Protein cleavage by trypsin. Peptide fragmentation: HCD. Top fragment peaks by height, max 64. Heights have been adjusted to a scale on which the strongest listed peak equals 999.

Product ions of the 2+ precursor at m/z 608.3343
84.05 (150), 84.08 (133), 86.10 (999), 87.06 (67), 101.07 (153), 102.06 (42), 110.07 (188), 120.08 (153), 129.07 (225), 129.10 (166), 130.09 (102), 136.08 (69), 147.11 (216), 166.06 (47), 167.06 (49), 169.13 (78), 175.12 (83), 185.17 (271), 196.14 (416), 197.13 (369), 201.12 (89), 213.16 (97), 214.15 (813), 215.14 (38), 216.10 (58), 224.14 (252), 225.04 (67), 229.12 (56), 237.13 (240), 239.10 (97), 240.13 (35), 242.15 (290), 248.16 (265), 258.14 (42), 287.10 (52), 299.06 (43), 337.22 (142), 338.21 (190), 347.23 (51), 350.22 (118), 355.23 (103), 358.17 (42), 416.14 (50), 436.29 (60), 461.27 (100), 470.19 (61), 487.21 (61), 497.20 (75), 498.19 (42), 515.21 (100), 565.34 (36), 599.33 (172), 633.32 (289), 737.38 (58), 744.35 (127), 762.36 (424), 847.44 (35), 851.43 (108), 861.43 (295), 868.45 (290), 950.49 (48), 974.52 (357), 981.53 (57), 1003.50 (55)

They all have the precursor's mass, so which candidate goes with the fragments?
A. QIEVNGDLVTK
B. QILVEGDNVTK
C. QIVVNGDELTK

B, that is, QILVEGDNVTK.

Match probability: 0.99
Peaks accounted for:
- 147.11: y1 +K
- 248.16: y2 +T
- 347.23: y3 +V
- 461.27: y4 +N
- 633.32: y6 +GD
- 762.36: y7 +E
- 861.43: y8 +V
- 974.52: y9 +L
- 242.15: b2 +QI
- 355.23: b3 +L
- 129.10: y1-H2O
- 130.09: y1-NH3
- 744.35: y7-H2O
- 224.14: b2-H2O
- 337.22: b3-H2O
- 338.21: b3-NH3
- 436.29: b4-H2O
- 565.34: b5-H2O
- 737.38: b7-H2O
- 851.43: b8-H2O
- 950.49: b9-H2O
- 101.07: a1
- 214.15: a2
- 599.33: parent-H2O²⁺
- 185.17: internal LV-CO
- 201.12: internal VT
- 213.16: internal LV
- 229.12: internal VE
- 287.10: internal GDN
- 416.14: internal EGDN
- 84.05: immonium E-H2O
- 84.08: immonium K-NH3
- 86.10: immonium L/I
- 87.06: immonium N
- 102.06: immonium E